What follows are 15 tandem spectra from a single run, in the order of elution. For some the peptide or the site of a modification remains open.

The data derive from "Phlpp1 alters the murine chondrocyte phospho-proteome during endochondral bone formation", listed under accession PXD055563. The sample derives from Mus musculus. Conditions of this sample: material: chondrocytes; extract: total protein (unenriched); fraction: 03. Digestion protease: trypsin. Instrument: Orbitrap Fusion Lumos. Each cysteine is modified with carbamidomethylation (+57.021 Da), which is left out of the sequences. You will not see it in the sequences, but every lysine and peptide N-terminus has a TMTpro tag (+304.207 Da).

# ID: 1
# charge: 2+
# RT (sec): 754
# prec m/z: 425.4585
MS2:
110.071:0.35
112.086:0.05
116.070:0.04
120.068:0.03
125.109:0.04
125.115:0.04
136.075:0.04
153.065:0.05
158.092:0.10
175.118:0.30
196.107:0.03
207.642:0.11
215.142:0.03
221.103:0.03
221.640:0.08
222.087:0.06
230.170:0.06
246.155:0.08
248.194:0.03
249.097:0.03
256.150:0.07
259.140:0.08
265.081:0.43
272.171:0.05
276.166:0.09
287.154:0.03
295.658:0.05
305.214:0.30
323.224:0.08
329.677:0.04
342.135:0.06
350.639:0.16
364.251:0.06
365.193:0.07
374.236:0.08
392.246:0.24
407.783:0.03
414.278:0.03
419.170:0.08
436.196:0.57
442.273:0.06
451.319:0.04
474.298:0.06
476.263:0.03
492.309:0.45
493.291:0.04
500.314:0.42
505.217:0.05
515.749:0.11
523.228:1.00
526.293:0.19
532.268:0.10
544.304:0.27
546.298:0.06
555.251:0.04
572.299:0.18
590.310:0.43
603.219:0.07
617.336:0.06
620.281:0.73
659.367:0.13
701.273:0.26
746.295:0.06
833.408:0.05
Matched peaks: no assignments
Match: no peptide assigned
Observed mass: 848.902 Da

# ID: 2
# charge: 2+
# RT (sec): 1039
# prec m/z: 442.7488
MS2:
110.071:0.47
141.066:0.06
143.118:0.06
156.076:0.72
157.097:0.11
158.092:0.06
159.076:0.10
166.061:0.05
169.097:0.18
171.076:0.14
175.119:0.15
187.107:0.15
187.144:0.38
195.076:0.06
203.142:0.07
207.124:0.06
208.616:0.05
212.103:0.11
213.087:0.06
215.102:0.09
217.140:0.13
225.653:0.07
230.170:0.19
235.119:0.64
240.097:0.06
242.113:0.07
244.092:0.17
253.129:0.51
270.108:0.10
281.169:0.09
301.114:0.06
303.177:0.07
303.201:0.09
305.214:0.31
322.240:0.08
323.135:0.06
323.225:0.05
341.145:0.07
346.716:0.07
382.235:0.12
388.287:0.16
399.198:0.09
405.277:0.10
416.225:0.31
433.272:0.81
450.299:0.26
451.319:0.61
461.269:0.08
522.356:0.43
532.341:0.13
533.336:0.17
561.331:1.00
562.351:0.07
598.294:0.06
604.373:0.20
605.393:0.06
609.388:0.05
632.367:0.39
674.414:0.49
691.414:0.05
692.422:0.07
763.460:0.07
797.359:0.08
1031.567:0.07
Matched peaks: no assignments
Match: none found
Observed mass: 883.483 Da

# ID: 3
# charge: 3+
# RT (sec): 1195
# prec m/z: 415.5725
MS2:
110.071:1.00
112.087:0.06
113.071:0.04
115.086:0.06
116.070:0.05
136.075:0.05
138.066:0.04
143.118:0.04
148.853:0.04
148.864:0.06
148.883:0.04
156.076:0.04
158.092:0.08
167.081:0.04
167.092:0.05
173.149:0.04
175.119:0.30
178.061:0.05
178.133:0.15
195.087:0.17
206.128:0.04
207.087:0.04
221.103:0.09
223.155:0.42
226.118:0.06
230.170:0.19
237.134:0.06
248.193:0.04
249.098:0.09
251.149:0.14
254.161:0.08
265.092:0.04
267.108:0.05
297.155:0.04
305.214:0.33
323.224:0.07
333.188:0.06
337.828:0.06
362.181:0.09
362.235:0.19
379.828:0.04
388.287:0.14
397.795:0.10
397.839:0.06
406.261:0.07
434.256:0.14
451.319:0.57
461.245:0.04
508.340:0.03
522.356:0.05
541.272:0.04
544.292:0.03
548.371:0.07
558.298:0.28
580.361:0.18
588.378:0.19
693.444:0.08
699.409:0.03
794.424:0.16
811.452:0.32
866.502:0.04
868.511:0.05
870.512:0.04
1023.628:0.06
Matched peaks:
175.12: y(1)
333.19: y(3)
461.25: y(4)
558.30: y(5)
811.45: y(7)
434.26: b(1)
158.09: y(1)-NH3
541.27: y(5)-NH3
794.42: y(7)-NH3
406.26: a(1)
297.16: int PQA
112.09: Imm-R-NH3
305.21: intact tag
Match: EPRPQASR
Certainty: 85%
Observed mass: 1243.696 Da
Order taken from the database: P2-R3, A6-S7

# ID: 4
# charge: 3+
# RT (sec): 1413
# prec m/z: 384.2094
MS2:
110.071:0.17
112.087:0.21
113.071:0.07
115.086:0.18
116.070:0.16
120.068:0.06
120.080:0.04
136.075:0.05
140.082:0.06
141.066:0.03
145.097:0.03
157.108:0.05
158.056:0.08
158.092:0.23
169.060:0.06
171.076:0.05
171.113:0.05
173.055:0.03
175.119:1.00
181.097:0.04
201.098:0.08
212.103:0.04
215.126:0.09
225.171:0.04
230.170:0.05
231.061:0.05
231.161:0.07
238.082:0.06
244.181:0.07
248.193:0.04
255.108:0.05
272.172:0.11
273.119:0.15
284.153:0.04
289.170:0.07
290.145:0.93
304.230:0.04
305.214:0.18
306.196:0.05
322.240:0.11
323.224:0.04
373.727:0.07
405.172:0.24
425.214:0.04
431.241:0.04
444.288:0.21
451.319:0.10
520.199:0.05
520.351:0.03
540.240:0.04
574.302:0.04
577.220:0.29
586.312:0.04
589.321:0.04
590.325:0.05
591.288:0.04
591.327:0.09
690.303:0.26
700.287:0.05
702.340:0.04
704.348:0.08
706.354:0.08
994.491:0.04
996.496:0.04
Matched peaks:
175.12: y(1)
290.15: y(2)
405.17: y(3)
520.20: y(4)
577.22: y(5)
690.30: y(6)
231.16: b(1)++
373.73: b(4)++
431.24: b(5)++
157.11: y(1)-H2O
158.09: y(1)-NH3
273.12: y(2)-NH3
171.11: int IG
173.06: int GD
231.06: int DD
112.09: Imm-R-NH3
305.21: intact tag
Match: RIGDDDR
Certainty: 95%
Observed mass: 1149.606 Da
Order taken from the database: none

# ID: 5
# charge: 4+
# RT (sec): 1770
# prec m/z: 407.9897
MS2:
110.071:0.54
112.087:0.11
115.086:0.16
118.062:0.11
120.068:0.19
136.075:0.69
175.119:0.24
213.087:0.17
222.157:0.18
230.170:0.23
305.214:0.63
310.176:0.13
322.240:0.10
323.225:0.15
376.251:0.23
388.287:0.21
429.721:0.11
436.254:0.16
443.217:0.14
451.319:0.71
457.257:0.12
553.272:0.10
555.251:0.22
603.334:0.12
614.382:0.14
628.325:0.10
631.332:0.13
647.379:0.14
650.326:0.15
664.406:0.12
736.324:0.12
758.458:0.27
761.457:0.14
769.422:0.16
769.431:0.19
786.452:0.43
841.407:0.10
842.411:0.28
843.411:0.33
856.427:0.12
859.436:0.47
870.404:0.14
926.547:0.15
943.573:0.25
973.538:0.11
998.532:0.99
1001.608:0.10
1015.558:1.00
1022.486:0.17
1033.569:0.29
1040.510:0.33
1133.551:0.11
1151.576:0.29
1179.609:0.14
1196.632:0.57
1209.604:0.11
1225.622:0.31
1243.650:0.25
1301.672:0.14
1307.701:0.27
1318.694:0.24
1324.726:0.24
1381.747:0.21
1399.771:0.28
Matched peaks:
451.32: y(1)
614.38: y(2)
647.38: b(3)
1015.56: b(6)
786.45: b(4)-NH3
998.53: b(6)-NH3
112.09: Imm-R-NH3
136.08: Imm-Y
305.21: intact tag
Match: RGERPDYK
Certainty: 35%
Observed mass: 1627.930 Da

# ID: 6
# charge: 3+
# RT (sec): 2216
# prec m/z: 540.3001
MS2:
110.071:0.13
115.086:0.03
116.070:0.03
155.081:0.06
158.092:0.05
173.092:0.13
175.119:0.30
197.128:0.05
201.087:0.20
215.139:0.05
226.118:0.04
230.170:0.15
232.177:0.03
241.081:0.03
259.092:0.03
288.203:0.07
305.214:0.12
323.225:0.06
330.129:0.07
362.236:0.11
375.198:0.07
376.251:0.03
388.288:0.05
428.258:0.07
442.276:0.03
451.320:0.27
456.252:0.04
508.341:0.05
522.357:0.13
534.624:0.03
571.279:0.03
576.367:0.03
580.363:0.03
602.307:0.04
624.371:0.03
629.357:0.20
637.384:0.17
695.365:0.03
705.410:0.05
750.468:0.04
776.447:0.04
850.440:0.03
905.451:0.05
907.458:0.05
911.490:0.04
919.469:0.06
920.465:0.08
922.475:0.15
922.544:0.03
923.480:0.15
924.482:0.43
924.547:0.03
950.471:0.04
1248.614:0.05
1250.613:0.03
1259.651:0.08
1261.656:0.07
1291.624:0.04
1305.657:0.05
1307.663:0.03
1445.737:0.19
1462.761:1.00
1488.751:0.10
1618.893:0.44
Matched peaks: no assignments
Match: unidentified
Observed mass: 1617.878 Da

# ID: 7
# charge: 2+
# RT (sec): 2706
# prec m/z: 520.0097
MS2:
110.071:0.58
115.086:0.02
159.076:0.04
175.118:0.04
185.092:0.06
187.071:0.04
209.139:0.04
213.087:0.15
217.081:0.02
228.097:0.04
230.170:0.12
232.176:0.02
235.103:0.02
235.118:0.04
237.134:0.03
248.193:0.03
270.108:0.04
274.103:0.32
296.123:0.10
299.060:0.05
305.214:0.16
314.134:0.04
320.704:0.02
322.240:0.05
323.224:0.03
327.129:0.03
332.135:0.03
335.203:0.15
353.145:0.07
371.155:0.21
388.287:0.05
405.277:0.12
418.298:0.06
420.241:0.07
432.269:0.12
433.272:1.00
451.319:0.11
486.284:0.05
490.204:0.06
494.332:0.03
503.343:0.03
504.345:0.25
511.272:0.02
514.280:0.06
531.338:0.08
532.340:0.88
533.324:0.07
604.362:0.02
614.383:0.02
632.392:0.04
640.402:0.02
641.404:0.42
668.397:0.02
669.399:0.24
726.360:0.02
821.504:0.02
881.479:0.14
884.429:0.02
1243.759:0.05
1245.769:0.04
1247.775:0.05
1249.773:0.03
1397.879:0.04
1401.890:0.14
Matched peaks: no assignments
Match: no confident match
Observed mass: 1038.005 Da

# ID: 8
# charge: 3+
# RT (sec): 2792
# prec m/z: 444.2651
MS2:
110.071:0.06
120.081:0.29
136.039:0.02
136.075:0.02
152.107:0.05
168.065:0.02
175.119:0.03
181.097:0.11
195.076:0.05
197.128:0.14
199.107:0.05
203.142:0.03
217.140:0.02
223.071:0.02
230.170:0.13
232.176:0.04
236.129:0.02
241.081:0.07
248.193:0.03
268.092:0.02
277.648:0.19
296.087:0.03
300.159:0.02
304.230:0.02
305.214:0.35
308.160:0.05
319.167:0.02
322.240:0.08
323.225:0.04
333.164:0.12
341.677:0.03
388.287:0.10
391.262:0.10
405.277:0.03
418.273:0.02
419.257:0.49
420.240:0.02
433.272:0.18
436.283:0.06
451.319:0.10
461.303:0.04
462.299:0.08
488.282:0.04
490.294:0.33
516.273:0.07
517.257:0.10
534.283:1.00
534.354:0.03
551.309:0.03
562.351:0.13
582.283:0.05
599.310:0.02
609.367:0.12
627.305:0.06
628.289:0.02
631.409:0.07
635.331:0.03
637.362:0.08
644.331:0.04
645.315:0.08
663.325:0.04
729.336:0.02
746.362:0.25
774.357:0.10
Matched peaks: no assignments
Match: unidentified
Observed mass: 1329.773 Da

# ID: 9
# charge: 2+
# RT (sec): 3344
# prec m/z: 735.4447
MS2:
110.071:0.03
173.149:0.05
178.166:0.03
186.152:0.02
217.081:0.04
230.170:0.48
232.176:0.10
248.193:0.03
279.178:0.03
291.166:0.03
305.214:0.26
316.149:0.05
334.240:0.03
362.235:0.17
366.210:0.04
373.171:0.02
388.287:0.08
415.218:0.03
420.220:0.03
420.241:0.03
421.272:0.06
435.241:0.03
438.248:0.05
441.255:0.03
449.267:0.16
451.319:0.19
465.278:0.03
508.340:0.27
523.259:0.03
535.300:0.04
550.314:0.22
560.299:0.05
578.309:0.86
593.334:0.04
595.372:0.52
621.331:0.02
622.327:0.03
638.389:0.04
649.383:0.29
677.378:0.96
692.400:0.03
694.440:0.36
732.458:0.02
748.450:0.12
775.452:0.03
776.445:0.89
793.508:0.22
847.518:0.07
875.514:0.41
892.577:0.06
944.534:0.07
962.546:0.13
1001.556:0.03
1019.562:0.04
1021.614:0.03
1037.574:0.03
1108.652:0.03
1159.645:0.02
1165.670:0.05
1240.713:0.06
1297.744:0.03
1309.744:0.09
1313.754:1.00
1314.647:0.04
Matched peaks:
451.32: y(1)
508.34: y(2)
793.51: y(5)
1021.61: y(7)
1108.65: y(8)
362.24: b(1)
449.27: b(2)
677.38: b(4)
962.55: b(7)
1019.56: b(8)
944.53: b(7)-H2O
1001.56: b(8)-H2O
334.24: a(1)
421.27: a(2)
649.38: a(4)
316.15: int SID
305.21: intact tag
Match: GSIDAITGK
Certainty: 45%
Observed mass: 1468.875 Da

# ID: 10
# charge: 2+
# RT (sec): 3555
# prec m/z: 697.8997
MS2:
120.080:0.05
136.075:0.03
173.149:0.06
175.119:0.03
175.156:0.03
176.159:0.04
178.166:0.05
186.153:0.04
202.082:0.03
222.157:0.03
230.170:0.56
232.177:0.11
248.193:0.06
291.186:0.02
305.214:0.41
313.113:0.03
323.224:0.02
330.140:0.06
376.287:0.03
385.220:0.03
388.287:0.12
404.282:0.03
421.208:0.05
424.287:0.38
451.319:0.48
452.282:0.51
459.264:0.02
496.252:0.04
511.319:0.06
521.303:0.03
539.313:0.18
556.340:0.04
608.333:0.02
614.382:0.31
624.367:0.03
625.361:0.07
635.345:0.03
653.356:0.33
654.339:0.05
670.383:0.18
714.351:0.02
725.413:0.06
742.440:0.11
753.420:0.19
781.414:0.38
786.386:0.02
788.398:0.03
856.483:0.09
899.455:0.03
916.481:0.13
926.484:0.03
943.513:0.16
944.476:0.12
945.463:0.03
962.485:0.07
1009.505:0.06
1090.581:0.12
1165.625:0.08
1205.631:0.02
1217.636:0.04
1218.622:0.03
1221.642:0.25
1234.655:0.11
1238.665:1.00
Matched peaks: no assignments
Match: unknown
Observed mass: 1393.785 Da

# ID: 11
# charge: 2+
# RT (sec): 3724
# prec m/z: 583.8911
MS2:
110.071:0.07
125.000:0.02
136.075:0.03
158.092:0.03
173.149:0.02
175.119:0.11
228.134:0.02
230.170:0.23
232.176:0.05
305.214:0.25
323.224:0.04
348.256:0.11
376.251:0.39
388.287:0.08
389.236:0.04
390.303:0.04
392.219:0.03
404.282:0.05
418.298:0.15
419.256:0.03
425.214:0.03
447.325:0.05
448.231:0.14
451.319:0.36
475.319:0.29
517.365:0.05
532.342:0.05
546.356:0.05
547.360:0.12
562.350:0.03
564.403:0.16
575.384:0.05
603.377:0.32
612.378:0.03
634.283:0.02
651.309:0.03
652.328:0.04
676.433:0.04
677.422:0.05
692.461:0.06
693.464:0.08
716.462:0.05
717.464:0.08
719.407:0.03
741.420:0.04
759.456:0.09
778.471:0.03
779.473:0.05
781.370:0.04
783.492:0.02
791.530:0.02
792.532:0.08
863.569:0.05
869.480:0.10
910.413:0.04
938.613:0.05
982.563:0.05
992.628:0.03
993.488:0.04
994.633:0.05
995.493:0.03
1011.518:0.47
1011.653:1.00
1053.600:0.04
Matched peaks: no assignments
Match: unassigned
Observed mass: 1165.768 Da

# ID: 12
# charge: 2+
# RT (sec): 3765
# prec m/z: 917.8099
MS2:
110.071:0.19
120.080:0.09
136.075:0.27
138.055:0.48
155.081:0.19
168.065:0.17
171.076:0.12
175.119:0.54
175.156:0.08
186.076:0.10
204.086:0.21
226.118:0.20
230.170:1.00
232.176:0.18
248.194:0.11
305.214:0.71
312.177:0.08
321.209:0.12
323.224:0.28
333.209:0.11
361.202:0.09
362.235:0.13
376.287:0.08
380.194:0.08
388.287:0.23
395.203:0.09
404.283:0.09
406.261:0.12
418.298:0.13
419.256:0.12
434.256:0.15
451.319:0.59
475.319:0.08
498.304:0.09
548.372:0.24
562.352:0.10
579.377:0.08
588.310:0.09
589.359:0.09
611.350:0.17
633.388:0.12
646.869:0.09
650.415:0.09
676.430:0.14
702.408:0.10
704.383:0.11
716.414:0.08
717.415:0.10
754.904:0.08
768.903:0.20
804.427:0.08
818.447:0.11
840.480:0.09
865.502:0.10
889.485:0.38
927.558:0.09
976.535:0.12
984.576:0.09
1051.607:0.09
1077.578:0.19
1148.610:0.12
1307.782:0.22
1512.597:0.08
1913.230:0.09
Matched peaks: no assignments
Match: unknown
Observed mass: 1833.605 Da

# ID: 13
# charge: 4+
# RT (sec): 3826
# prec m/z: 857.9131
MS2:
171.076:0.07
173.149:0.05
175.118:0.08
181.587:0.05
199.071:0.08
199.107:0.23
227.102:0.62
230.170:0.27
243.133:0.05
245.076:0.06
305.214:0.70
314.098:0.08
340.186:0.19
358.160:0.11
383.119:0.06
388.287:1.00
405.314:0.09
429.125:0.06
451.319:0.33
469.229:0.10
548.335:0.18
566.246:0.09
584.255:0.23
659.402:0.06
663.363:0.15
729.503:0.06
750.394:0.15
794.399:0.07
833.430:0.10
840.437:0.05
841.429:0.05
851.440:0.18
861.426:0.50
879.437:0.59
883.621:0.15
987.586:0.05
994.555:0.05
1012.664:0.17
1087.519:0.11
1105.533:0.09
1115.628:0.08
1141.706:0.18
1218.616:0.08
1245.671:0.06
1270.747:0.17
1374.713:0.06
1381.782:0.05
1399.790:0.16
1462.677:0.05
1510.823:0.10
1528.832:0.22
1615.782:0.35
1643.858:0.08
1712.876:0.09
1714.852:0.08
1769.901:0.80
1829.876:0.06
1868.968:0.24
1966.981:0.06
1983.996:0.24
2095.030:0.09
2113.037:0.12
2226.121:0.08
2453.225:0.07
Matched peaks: no assignments
Match: no confident match
Observed mass: 3427.623 Da

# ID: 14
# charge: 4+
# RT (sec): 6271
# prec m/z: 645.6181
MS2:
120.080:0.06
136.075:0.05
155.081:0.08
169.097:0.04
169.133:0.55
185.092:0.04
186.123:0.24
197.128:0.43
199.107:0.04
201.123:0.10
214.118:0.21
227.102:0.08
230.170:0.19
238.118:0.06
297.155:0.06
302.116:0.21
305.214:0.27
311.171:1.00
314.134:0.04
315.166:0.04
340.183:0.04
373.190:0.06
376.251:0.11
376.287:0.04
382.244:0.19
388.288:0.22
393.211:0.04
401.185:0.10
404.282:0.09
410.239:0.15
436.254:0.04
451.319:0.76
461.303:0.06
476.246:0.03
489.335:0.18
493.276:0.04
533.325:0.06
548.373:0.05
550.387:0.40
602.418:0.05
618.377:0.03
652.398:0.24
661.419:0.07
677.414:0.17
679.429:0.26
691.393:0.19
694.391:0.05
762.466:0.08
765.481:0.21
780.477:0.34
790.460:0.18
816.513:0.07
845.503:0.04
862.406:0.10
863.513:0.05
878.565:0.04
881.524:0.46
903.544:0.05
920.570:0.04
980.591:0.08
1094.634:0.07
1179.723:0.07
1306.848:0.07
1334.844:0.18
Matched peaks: no assignments
Match: no reliable match
Observed mass: 2578.443 Da

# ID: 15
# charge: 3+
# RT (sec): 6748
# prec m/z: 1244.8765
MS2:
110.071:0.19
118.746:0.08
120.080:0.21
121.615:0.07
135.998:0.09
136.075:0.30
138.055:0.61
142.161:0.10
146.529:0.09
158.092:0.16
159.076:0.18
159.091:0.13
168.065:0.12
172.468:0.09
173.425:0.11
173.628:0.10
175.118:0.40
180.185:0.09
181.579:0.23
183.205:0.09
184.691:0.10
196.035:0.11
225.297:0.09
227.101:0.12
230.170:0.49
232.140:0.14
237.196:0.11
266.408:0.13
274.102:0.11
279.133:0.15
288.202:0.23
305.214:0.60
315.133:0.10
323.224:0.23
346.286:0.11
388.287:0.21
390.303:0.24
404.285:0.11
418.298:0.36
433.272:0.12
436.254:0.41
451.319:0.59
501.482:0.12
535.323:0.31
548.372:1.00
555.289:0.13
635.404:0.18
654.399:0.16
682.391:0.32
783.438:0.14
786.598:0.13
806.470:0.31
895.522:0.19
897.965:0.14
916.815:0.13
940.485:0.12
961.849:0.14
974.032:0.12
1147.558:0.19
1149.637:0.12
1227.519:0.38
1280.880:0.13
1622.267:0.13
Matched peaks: no assignments
Match: no confident match
Observed mass: 3731.608 Da